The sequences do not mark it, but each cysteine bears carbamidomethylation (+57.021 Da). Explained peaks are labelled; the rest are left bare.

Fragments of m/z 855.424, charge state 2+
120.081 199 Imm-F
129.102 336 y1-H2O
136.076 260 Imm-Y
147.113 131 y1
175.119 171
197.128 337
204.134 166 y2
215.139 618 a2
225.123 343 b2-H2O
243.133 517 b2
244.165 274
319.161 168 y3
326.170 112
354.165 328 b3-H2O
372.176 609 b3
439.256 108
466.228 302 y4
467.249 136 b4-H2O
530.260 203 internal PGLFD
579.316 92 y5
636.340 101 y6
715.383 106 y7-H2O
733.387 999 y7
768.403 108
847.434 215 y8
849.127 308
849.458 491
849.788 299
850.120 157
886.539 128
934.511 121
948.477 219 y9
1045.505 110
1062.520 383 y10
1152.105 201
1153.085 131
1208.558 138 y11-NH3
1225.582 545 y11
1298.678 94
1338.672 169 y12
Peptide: ELEIYNTNPGLFDGK
ID confidence: 0.99
Close rivals: none close
Modified residues: none | Molecular formula: C77H116N18O26 | Share of listed intensity explained: 70% | Bond coverage: 13 of 14

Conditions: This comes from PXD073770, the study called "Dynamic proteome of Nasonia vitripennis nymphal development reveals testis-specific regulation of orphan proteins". Sampled organism(s): Nasonia vitripennis. Protease used: trypsin. Instrument for these spectra: Q Exactive HF.